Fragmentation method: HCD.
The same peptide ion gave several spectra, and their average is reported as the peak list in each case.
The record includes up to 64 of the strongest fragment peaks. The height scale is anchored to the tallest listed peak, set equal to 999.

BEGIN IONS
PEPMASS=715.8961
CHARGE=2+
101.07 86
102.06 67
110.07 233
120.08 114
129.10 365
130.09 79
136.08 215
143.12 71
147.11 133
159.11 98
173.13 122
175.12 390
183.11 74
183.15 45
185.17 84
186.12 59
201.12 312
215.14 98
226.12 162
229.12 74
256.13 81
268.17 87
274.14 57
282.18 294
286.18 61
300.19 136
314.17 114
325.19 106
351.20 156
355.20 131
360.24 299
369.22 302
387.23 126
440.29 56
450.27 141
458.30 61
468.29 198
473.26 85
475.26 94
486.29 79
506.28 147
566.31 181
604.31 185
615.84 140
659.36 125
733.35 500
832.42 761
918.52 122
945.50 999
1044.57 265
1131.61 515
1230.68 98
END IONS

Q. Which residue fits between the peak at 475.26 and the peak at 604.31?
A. Spacing 129.05 -> glutamate (E), residue mass 129.04.

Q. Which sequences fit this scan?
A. LSVSVLVEEDGKR [99%]

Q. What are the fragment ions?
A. [(945.50, "y8+"), (832.42, "y7+"), (1131.61, "y10+"), (733.35, "y6+"), (175.12, "y1+"), (201.12, "b2+"), (369.22, "b4-H2O+"), (360.24, "y3+"), (282.18, "b3-H2O+"), (1044.57, "y9+"), (468.29, "b5-H2O+"), (604.31, "y5+"), (566.31, "y10++"), (615.84, "y11++"), (300.19, "b3+"), (387.23, "b4+"), (659.36, "y12++"), (173.13, "a2+"), (1230.68, "y11+"), (475.26, "y4+"), (268.17, "internal VSV-H2O"), (473.26, "y8++"), (256.13, "internal SVS-H2O"), (486.29, "b5+"), (183.11, "b2-H2O+"), (229.12, "internal VE"), (102.06, "E immonium"), (458.30, "a5+"), (286.18, "internal VSV"), (186.12, "internal GK"), (274.14, "internal SVS")]

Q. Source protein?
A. Metalloprotease TldD (tldD, P0AGG8), residues 185 to 197.